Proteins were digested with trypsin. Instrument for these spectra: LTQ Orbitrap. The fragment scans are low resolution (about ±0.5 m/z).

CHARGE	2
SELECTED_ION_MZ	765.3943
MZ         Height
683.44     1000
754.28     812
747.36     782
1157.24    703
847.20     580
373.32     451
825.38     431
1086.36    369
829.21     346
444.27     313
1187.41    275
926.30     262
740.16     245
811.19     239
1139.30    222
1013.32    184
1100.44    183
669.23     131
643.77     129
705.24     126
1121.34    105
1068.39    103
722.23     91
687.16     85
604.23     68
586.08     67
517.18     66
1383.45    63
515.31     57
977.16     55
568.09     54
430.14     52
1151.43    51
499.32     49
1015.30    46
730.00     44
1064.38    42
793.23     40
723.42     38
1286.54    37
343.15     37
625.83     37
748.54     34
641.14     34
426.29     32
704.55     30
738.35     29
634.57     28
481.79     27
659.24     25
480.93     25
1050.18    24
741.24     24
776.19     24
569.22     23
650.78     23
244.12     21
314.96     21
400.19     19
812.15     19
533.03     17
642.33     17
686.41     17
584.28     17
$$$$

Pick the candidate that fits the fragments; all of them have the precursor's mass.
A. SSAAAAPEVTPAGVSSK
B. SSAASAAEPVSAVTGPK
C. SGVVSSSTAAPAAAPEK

The answer is SGVVSSSTAAPAAAPEK, option C.

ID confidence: confident, 99%
Peak annotations: 244.12 b3; 314.96 a4; 343.15 b4; 373.32 y3; 430.14 b5; 444.27 y4; 499.32 b6-18; 515.31 y5; 517.18 b6; 568.09 y6-18; 604.23 b7; 643.77 y14^2; 683.44 y7; 687.16 b8-18; 705.24 b8; 722.23 y16^2; 754.28 y8; 776.19 b9; 825.38 y9; 829.21 b10-18; 847.20 b10; 926.30 y10 or b11-18; 1013.32 y11; 1015.30 b12; 1068.39 b13-18; 1086.36 b13; 1100.44 y12; 1139.30 b14-18; 1157.24 b14; 1187.41 y13; 1286.54 y14; 1383.45 b16